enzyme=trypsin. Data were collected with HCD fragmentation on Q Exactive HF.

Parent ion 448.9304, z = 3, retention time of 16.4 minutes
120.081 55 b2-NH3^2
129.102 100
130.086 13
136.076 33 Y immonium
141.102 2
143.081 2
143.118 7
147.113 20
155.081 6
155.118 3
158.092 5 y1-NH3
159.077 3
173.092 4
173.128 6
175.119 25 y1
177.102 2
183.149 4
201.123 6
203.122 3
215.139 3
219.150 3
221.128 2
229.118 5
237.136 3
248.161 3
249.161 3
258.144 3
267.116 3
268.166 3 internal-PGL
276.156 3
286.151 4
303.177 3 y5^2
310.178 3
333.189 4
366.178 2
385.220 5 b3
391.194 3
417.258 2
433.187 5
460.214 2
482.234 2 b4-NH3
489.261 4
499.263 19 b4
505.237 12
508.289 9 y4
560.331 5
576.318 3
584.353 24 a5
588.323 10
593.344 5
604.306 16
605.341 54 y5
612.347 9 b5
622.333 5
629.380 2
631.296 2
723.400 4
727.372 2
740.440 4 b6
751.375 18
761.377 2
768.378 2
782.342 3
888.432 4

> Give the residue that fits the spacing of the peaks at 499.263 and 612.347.
It works out to 113.084, which fits leucine or isoleucine (L/I) (residue mass 113.084).

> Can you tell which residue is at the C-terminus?
The residue is arginine (R).

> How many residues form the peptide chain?
It has 11 residues.

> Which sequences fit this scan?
{"RVENIKPGLYR": "confident, 99%"}

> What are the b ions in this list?
b3, b4, b5 and b6.

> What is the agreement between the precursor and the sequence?
The calculated value is m/z 448.9297, and the resulting error is +1.5 ppm.